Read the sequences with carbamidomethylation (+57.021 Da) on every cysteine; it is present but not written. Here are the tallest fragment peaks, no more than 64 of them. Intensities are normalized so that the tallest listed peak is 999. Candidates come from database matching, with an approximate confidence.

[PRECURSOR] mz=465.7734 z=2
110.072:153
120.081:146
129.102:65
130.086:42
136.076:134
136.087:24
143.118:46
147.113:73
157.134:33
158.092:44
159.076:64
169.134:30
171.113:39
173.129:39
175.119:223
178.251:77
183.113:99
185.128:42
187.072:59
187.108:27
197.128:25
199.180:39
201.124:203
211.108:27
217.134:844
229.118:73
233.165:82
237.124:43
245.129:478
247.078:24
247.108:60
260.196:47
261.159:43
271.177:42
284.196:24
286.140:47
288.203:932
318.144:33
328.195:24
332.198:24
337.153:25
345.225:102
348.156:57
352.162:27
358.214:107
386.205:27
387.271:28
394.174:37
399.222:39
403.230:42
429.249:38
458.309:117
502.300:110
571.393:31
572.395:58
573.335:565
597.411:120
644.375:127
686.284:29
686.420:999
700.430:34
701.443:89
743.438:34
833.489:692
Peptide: PFLAVDLR [very strong, 99%]
Formula: C44H71N11O11 | Monoisotopic mass: 929.5335 Da | Mass error: -1.3 ppm | Bonds covered: 7 of 7 | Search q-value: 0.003 | Neutral mass: 929.532 Da
Explained peaks: 120.081 = imm. F, 143.118 = internal AV-CO, 157.134 = internal LA-CO, 158.092 = y(1)-NH3, 171.113 = internal AV, 175.119 = y(1), 185.128 = internal LA, 201.124 = internal DL-CO, 217.134 = a(2), 229.118 = internal DL, 233.165 = internal FL-CO, 245.129 = b(2), 261.159 = internal FL, 271.177 = y(2)-NH3, 284.196 = internal LAV, 286.140 = internal AVD, 288.203 = y(2), 332.198 = internal FLA, 358.214 = b(3), 386.205 = y(3)-NH3, 399.222 = internal LAVD, 403.230 = y(3), 429.249 = b(4), 502.300 = y(4), 573.335 = y(5), 686.420 = y(6), 833.489 = y(7)

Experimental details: Sample species: Moorella thermoacetica ATCC 39073. The sample: strain: ATCC 39073. Enzyme used for proteolysis: trypsin. MS2 spectra: HCD, acquired on Orbitrap Fusion Lumos.